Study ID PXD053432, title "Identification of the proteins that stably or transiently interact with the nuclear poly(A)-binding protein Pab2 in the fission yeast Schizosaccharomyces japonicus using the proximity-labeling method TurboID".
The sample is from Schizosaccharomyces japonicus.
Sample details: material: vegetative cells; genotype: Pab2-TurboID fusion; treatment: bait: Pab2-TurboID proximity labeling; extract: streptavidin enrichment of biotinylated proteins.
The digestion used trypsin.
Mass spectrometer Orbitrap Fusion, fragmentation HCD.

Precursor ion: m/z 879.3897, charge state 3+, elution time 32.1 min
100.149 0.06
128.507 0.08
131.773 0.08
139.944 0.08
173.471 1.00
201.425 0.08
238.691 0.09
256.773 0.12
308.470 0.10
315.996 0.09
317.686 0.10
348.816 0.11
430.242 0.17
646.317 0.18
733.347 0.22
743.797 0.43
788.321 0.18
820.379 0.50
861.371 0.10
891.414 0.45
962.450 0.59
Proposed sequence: DAANNEDTTVDGETAAVAASSSEPASR
How sure: 60%
Alternative assignments: n/a
Fragment annotation: y4 at 430.242 | y6 at 646.317 | y7 at 733.347 | y8 at 820.379 | y9 at 891.414 | y10 at 962.450